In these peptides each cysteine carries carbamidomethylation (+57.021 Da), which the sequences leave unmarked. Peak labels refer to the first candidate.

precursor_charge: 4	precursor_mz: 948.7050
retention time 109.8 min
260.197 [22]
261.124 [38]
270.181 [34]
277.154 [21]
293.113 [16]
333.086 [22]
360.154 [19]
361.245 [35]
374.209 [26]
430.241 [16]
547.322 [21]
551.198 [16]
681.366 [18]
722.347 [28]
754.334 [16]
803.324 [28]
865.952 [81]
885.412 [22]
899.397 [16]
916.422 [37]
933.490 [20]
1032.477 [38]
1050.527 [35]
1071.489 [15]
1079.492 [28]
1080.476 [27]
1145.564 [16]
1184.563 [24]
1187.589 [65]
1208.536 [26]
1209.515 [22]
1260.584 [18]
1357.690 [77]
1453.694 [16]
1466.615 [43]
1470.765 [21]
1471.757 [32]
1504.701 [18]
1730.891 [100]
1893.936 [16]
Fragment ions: 260.20 -> y2 +IK, 361.25 -> y3 +T, 547.32 -> y4 +W, 1050.53 -> y8, 1187.59 -> y9 +H, 1357.69 -> y11 +GL, 1470.77 -> y12 +L, 1730.89 -> y14 +PY, 865.95 -> y14^2, 1893.94 -> y15 +Y, 1145.56 -> y28^3, 803.32 -> b7, 916.42 -> b8 +L, 1079.49 -> b9 +Y, 1208.54 -> b10 +E, 1466.62 -> b12 +EE, 899.40 -> b8-NH3, 1071.49 -> b18-NH3^2, 261.12 -> int(YP), 270.18 -> int(GVI), 277.15 -> int(LY), 293.11 -> int(YE), 333.09 -> int(CGD), 374.21 -> int(IYP), 551.20 -> int(YEEE), 1471.76 -> y12+i
Candidates, best first:
- DKNLCGDLYEEEYGVIYPYLGLHTECLWTIK (very high, 99%)
Calculated mass: 3790.7899 Da
Intensity explained: 75%
Bond coverage: 15 of 30
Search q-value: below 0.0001
From protein: CUB domain-containing protein (JEQ12_011725, A0A836CSK9)
Precursor neutral mass: 3790.791 Da
Stretches of unproven order: D1-N3, L4-D7, Y13-I16, P18-Y19, G21-L22, T24-L27, I30-K31

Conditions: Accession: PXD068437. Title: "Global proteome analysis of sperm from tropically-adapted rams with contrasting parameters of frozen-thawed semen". The biological material was derived from Ovis aries. Proteolysis: trypsin. MS used: Q Exactive Plus.